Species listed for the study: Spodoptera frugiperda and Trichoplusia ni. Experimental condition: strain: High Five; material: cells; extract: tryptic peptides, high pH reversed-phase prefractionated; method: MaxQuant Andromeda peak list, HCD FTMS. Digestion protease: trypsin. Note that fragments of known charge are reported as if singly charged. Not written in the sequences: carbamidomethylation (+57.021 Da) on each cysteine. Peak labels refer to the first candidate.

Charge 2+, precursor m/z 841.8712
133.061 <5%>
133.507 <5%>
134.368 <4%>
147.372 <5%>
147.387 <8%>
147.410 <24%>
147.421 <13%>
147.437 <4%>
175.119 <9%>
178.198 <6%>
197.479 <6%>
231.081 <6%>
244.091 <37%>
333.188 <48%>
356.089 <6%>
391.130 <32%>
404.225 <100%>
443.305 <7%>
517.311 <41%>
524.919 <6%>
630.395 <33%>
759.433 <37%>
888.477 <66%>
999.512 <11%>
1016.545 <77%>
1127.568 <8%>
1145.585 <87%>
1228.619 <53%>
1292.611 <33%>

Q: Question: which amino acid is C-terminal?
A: Arginine, symbol R.

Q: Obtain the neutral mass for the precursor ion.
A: The neutral mass is 1681.728 Da, from (m/z − 1.00728) × 2.

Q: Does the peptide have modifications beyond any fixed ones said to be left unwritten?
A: Yes. The peptide carries the following: oxidation on M3 and oxidation on M4.

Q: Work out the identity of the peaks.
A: 404.225 [y4], 1145.585 [y10], 1016.545 [y9], 888.477 [y8], 1228.619 [y11-CH4SO], 333.188 [y3], 517.311 [y5], 759.433 [y7], 244.091 [b2], 1292.611 [y11], 630.395 [y6], 391.130 [b3], 999.512 [y9-NH3], 175.119 [y1], 1127.568 [y10-H2O]

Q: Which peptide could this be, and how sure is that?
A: DQM(ox)M(ox)EQEELIAGTR
Conf.: 99%